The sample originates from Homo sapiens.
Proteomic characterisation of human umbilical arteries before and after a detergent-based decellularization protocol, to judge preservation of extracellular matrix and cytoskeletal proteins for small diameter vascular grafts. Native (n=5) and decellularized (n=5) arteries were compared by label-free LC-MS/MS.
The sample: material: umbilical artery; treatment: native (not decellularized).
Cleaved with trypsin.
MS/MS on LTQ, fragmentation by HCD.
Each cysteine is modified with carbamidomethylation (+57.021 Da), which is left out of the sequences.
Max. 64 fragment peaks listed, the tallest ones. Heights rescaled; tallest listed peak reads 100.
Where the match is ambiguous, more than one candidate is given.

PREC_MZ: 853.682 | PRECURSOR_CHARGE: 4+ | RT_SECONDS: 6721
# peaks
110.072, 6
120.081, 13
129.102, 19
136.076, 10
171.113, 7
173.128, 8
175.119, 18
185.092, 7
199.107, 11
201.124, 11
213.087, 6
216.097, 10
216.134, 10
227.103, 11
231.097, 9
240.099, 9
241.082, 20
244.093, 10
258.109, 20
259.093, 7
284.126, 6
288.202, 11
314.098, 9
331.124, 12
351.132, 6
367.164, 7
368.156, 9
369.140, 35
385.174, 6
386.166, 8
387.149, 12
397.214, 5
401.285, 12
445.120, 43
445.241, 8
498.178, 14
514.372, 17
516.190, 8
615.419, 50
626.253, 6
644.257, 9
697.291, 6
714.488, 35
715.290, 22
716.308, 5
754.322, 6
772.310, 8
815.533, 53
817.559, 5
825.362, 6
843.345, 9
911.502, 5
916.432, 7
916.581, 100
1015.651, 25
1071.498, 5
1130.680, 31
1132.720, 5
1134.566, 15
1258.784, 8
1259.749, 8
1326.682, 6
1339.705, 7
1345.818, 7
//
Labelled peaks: 175.119: y1, 288.202: y2, 401.285: y3, 514.372: y4, 615.419: y5, 714.488: y6, 815.533: y7, 916.581: y8, 1015.651: y9, 1130.680: y10, 259.093: b2, 387.149: b3, 516.190: b4, 644.257: b5, 772.310: b6, 843.345: b7, 241.082: b2-H2O, 369.140: b3-H2O, 498.178: b4-H2O, 231.097: a2, 171.113: int. PT-CO, 173.128: int. VT-CO, 199.107: int. PT, 201.124: int. VT, 216.097: int. SQ, 216.134: int. SK, 227.103: int. PE, 240.099: int. EQ-H2O, 244.093: int. QD, 258.109: int. EQ, 284.126: int. PEG, 331.124: int. SQD, 368.156: int. QEQ-H2O, 385.174: int. TPEG, 386.166: int. QEQ
Leading candidate: EEQEQQAEVSKPTPTPEGTSQDVTTVTLLLR (confident)
Modified residues: none
Intensity explained: 70%
Cleavages seen: 16 of 30
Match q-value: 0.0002
Protein: Smoothelin (SMTN, P53814)
Location: 162-192
Neutral mass: 3410.699 Da
Residues the ladder does not order: E8-Q21